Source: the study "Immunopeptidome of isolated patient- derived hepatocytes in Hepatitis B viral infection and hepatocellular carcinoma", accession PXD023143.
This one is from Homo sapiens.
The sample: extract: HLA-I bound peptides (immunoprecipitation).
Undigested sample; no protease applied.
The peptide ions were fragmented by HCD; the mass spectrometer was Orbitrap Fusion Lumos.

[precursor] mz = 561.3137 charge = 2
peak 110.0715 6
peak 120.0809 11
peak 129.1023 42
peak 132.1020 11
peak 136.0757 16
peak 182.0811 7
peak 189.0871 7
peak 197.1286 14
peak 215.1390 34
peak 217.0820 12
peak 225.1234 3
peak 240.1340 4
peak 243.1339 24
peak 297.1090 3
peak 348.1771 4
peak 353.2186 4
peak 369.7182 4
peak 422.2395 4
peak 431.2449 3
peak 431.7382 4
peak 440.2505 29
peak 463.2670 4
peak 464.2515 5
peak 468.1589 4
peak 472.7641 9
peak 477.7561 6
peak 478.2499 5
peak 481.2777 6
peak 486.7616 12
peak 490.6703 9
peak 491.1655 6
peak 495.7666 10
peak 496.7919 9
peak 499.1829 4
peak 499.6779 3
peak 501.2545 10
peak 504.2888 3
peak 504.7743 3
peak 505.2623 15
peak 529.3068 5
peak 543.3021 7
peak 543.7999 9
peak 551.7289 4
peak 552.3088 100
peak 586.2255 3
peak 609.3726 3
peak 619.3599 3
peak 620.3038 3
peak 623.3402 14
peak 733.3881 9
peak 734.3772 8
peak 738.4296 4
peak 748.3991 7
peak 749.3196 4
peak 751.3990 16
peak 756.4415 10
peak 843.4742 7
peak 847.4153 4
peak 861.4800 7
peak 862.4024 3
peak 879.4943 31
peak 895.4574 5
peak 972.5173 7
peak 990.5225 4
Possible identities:
1. EIKQKFSEL (firm, 99%)
Calculated mass: 1120.6128 Da; Precursor mass error: +0.0 ppm; Bond coverage: 7 of 8; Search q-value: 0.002; Measured neutral mass: 1120.613 Da; Residues whose order the peaks leave open: K5-F6
Peak labels:
- 552.3088: precursor-H2O^2+
- 215.1390: a(2)
- 879.4943: y(7)
- 440.2505: y(7)^2+
- 243.1339: b(2)
- 751.3990: y(6)
- 623.3402: y(5)
- 217.0820: int. SE
- 486.7616: b(8)-H2O^2+
- 120.0809: Imm-F
- 132.1020: y(1)
- 756.4415: b(6)-H2O
- 495.7666: b(8)^2+
- 496.7919: y(8)^2+
- 733.3881: y(6)-H2O
- 734.3772: y(6)-NH3
- 972.5173: b(8)-H2O
- 861.4800: b(7)
- 189.0871: int. SE-CO
- 843.4742: b(7)-H2O
- 481.2777: b(4)-H2O
- 422.2395: b(7)-H2O^2+
- 431.7382: y(7)-NH3^2+
- 348.1771: y(3)
- 353.2186: b(3)-H2O
- 990.5225: b(8)
- 609.3726: b(5)-H2O
- 225.1234: b(2)-H2O
- 431.2449: b(7)^2+